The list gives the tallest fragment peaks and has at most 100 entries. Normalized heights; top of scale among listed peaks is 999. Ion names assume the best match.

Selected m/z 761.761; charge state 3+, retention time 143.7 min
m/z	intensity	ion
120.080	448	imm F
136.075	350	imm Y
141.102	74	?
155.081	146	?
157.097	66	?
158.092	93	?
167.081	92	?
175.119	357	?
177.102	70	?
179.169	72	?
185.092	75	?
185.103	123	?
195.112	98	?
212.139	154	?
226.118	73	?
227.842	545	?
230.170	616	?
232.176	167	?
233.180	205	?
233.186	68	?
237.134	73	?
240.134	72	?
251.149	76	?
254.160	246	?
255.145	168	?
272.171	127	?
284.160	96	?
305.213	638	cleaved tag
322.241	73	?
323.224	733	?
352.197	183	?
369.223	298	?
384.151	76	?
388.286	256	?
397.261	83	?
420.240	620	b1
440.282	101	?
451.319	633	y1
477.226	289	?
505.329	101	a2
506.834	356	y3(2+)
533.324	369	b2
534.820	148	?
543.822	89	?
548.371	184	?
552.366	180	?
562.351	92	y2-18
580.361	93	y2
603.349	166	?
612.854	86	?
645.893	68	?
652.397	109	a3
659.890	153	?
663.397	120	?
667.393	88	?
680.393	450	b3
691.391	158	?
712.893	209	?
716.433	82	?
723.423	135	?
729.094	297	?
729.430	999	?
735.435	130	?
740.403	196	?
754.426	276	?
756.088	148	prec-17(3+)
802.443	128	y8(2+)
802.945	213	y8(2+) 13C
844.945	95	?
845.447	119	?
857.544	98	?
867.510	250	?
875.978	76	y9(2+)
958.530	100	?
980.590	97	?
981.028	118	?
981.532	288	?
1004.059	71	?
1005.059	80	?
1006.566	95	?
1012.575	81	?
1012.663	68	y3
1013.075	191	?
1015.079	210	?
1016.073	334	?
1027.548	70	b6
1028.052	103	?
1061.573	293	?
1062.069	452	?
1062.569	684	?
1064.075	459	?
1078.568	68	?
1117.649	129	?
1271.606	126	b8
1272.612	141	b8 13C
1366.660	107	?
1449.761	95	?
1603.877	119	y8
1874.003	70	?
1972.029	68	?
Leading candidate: [+304.2071]-DIFPYSEN[+0.9840]K[+304.2071]EK[+304.2071], probability 0.99
PTMs: a TMTpro tag on the N-terminus, deamidation on N8, a TMTpro tag on K9 and a TMTpro tag on K11 | Chemical formula: C86[13C]21H166N16[15N]6O31 | Theoretical neutral mass: 2282.2616 Da | Backbone bonds with an ion: 7 of 10 | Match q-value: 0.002 | Organism: Homo sapiens | Residues whose order the peaks leave open: P4-S6, E7-N8

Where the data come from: The sample originates from Homo sapiens. The study identifies TBK1 phosphorylation targets linked to ALS/FTD by comparing isogenic induced pluripotent stem cell lines with different TBK1 genotypes, both as proliferating stem cells and as induced excitatory neurons. Samples were multiplexed with TMTpro 18-plex labels and analysed by phosphoproteomics normalised to protein abundance. Sample details: method: TMTpro 18-plex, Orbitrap HCD MS2. The sample was digested using trypsin. Which fragmentation method? HCD.